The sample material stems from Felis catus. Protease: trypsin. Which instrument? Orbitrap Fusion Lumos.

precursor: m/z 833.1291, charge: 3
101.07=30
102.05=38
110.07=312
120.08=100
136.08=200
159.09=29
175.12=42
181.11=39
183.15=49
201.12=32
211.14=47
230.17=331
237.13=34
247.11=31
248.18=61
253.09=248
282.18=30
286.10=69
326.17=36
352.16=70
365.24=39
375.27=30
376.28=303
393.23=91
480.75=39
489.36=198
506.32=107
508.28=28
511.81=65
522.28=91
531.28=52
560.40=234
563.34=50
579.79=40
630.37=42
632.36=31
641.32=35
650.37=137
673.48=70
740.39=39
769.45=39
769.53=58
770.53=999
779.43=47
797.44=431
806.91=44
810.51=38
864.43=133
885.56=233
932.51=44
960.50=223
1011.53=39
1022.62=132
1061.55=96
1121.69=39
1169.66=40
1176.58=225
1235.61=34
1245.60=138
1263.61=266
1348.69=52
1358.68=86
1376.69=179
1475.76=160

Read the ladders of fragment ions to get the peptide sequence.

The 3+ precursor at m/z 833.1291 corresponds to a neutral mass of 2496.365 Da.

From a start of water plus a proton (19.018), the y ions read from the C-terminal end:
y1 376.28: +357.26 = K(+229.16)
y2 489.36: +113.08 = L/I
y3 560.40: +71.04 = A
y4 673.48: +113.08 = L/I
y5 770.53: +97.05 = P
y6 885.56: +115.03 = D
y7 1022.62: +137.06 = H
y8 1121.69: +99.07 = V
How far from the last y ion to MH+? 1375.68 = a stretch of undetermined residues

The b ladder begins at 1.007 (a proton) and is read from the N-terminus:
b1 393.23: +392.22 = Y with the terminal +229.16
b2 506.32: +113.09 = L/I
b3 563.34: +57.02 = G
b4 650.37: +87.03 = S
b5 797.44: +147.07 = F
b6 960.50: +163.06 = Y
b7 1061.55: +101.05 = T
b8 1176.58: +115.03 = D
b9 1263.61: +87.03 = S
b10 1376.69: +113.08 = L/I
b11 1475.76: +99.07 = V

The peptide matched here is [+229.1629]-YLGSFYTDSLVHDPLALK[+229.1629]; its mass is calculated as 2496.367 Da. Note that the steps do not separate L from I.

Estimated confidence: confident
Marked peaks: 110.07 -> H immonium; 120.08 -> F immonium; 136.08 -> Y immonium; 183.15 -> int PL-CO; 201.12 -> int SL; 211.14 -> int PL; 230.17 -> intact tag; 237.13 -> int VH; 253.09 -> int HD; 282.18 -> int PLA; 326.17 -> int DPL; 352.16 -> int VHD; 365.24 -> a1; 376.28 -> y1; 393.23 -> b1; 489.36 -> y2; 506.32 -> b2; 511.81 -> y7(2+); 560.40 -> y3; 563.34 -> b3; 632.36 -> b4-H2O; 650.37 -> b4; 673.48 -> y4; 769.45 -> y12(2+); 770.53 -> y5; 779.43 -> b5-H2O; 797.44 -> b5; 806.91 -> b12(2+); 864.43 -> b13(2+); 885.56 -> y6; 932.51 -> a6; 960.50 -> b6; 1022.62 -> y7; 1061.55 -> b7; 1121.69 -> y8; 1176.58 -> b8; 1235.61 -> a9; 1245.60 -> b9-H2O; 1263.61 -> b9; 1348.69 -> a10; 1358.68 -> b10-H2O; 1376.69 -> b10; 1475.76 -> b11